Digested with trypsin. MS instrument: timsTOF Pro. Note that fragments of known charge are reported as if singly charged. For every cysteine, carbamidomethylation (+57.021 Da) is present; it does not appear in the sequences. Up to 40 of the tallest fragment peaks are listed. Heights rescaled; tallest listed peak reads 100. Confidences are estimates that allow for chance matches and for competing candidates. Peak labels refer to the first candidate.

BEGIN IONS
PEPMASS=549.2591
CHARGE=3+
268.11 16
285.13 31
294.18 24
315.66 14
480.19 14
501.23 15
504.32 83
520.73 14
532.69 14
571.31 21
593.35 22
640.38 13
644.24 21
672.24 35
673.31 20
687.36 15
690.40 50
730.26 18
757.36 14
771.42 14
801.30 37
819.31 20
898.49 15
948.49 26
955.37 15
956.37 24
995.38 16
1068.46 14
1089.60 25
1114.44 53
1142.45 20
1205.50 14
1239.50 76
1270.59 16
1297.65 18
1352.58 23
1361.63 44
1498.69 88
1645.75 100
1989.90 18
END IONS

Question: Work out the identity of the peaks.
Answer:
285.13: b2
294.18: y2
504.32: y4
690.40: y5
730.26: b6-H2O
801.30: b7-H2O
819.31: b7
898.49: y7
956.37: b8
1114.44: a9
1142.45: b9
1239.50: b10
1352.58: b11
1361.63: y11
1498.69: y12
1645.75: p

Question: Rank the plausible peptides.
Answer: FHCESSAHWPIFK
Posterior probability: 0.99

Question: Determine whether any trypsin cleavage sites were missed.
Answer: No missed sites.

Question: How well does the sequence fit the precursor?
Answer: Theoretical m/z = 549.2575, thus error = +2.9 ppm.

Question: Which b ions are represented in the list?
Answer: b2, b7, b8, b9, b10 and b11.